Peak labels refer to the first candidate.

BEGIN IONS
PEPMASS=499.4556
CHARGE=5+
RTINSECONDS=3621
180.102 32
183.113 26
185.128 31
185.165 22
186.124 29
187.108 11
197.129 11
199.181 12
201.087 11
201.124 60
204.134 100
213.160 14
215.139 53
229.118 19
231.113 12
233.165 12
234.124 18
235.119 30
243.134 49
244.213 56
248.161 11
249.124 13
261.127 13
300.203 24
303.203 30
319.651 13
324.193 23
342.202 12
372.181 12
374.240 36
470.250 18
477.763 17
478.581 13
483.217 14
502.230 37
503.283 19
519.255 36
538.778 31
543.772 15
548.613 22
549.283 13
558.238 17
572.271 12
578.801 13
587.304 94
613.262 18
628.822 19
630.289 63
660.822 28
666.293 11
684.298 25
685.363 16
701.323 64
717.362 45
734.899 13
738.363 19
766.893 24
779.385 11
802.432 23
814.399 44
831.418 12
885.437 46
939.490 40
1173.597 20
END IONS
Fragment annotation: 185.128 = internal-AL; 185.165 = internal-VL-28; 186.124 = y2-18; 187.108 = y2-17; 201.087 = internal-EA; 201.124 = internal-EV-28; 204.134 = y2; 213.160 = internal-VL; 215.139 = internal-LE-28; 229.118 = internal-EV; 235.119 = internal-PH; 243.134 = internal-LE; 249.124 = a2; 261.127 = internal-LM[Oxidation]; 303.203 = y3; 324.193 = internal-LEV-18; 342.202 = internal-LEV; 372.181 = internal-PHH; 374.240 = y4; 470.250 = y9(2+); 478.581 = y13(3+); 502.230 = b4-18; 503.283 = y5; 519.255 = internal-FKDQ; 538.778 = y10(2+); 578.801 = b10-17(2+); 587.304 = b10(2+); 630.289 = b5-18; 660.822 = b11(2+); 685.363 = y13-64(2+); 701.323 = b6-18; 717.362 = y13(2+); 734.899 = y14-64(2+); 766.893 = y14(2+); 802.432 = y8; 814.399 = b7-18; 831.418 = y15(2+); 939.490 = y9
Peptide: EFKDQALEVLM[Oxidation]PHHGELEAVGK
Estimated probability: 0.99
Close rivals: none close
Modifications: oxidation on M11
Calculated mass: 2492.2370 Da
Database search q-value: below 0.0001
Source protein: ADF-H domain-containing protein (EHI_118750, C4LYM3)
Measured neutral mass: 2492.242 Da
Order not fixed by the main ion series: E1-L7, G15-L17, G21-K22

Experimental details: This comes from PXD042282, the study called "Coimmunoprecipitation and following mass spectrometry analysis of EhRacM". The sample was sourced from Entamoeba histolytica HM-1:IMSS. Conditions of this sample: strain: HM-1:IMSS; material: trophozoites; genotype: HA-EhRacM overexpression; treatment: DSP crosslinking; medium: BIS medium; extract: anti-HA co-immunoprecipitation eluate. Proteolysis was carried out with trypsin. The data come from Orbitrap Fusion Lumos.